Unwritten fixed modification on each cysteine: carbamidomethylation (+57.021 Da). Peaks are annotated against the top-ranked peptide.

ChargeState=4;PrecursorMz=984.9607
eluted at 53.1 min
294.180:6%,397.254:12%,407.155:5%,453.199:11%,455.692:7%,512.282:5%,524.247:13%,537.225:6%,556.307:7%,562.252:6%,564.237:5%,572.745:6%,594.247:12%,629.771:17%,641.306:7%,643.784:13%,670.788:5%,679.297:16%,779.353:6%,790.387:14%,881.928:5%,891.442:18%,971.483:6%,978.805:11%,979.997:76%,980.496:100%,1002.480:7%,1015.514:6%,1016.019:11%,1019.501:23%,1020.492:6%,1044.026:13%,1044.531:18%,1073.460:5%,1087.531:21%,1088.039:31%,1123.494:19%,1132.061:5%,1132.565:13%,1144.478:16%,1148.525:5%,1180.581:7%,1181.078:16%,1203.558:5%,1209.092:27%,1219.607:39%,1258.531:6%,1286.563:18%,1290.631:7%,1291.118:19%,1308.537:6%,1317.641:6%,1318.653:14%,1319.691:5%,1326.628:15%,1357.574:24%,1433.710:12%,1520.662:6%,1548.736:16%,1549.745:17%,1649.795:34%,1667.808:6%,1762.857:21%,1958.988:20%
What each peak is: 397.254 is y3 +HLK, 512.282 is y4 +D, 790.387 is y6 +FM, 891.442 is y7 +T, 1019.501 is y8 +Q, 1132.565 is y9 +L, 1219.607 is y10 +S, 1433.710 is y12 +DV, 1548.736 is y13 +D, 1649.795 is y14 +T, 1762.857 is y15 +L, 881.928 is y15(2+), 1958.988 is y17 +PV, 979.997 is y17(2+), 1015.514 is y18(2+) +A, 1044.026 is y19(2+) +G, 1087.531 is y20(2+) +S, 1180.581 is y22(2+) +GE, 1209.092 is y23(2+) +G, 1290.631 is y24(2+) +Y, 1020.492 is y28(3+), 1123.494 is b10, 562.252 is b10(2+), 1286.563 is b11 +Y, 643.784 is b11(2+), 1357.574 is b12 +A, 679.297 is b12(2+), 1520.662 is b13 +Y, 1002.480 is y8-NH3, 971.483 is y17-NH3(2+), 1317.641 is y25-NH3(2+), 670.788 is b12-NH3(2+), 407.155 is internal YGGE, 980.496 is y17(2+)+i, 1016.019 is y18(2+)+i, 1044.531 is y19(2+)+i, 1088.039 is y20(2+)+i, 1181.078 is y22(2+)+i, 1549.745 is y13+i
Ranking:
  VNPSQTHNNMYAYGGESGAPVLTDDVSLQTFMDHLK (confidence 99%)
Mods: none
Formula: C170H258N46O58S2
Share of listed intensity explained: 77%
Backbone bonds with an ion: 21 of 35
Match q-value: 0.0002

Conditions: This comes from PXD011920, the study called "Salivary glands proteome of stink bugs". Sample details: material: salivary glands (mature females); extract: soluble protein, trypsin digest. Digestion: trypsin. The mass spectrometer was Q Exactive Plus.